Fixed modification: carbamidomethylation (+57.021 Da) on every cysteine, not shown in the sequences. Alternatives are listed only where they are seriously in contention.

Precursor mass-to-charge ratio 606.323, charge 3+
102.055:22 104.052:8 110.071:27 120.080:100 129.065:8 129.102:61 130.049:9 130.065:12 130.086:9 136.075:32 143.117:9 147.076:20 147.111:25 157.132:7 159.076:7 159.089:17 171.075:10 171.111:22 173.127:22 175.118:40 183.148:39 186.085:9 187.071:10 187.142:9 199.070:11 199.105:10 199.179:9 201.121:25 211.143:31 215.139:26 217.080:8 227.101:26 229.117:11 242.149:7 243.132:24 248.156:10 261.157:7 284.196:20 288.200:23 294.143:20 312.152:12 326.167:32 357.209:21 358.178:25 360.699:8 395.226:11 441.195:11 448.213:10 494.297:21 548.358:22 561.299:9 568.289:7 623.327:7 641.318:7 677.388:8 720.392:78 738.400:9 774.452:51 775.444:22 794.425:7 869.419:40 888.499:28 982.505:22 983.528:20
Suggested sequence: ESIELPLM(ox)NPELFLR
Confidence: 99%
PTMs: oxidation on M8 | Calculated monoisotopic mass: 1815.9441 Da | Neutral mass: 1815.947 Da | Order not shown by the fragments: E1-S2, I3-L5, P6-M8, L12-F13
Ions assigned: 102.055 [a1] | 104.052 [M immonium] | 120.080 [F immonium] | 175.118 [y1] | 199.070 [b2-H2O] | 217.080 [b2] | 288.200 [y2] | 312.152 [b3-H2O] | 358.178 [int(PLM(ox))] | 441.195 [b4-H2O] | 548.358 [y4] | 623.327 [y10(2+)] | 677.388 [y5] | 774.452 [y6] | 888.499 [y7]

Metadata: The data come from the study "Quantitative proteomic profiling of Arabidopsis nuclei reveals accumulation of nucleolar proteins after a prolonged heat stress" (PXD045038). The sample material stems from Arabidopsis thaliana. Cleavage enzyme: trypsin. Run on Q Exactive Plus.